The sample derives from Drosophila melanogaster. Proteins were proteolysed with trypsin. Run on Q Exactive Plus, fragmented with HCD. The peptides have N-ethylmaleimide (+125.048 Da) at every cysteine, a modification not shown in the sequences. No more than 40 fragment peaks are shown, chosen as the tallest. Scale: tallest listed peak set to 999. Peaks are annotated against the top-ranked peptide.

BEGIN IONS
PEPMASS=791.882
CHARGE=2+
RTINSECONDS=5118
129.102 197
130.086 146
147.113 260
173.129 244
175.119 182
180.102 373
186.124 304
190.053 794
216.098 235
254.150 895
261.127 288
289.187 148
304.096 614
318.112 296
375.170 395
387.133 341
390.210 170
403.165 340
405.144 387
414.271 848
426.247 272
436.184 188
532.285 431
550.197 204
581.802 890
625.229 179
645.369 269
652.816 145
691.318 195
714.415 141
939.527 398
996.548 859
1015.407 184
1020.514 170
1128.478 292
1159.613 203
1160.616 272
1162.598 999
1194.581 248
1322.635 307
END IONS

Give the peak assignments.
y1 = 175.119; b2 = 261.127; y3 = 390.210; y5 = 532.285; y6 = 645.369; y12-H2O++ = 652.816; y9 = 1020.514; y11 = 1194.581; y12 = 1322.635

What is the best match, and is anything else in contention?
LM(ox)QSSM(ox)DLIAANTR
Reliability: 0.99

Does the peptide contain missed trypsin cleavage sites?
None present.

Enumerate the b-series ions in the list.
b2.

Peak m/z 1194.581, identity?
m/z 1194.581 is identified as y11, representing the last 11 residues (SSMDLIAANTR), charge 1+.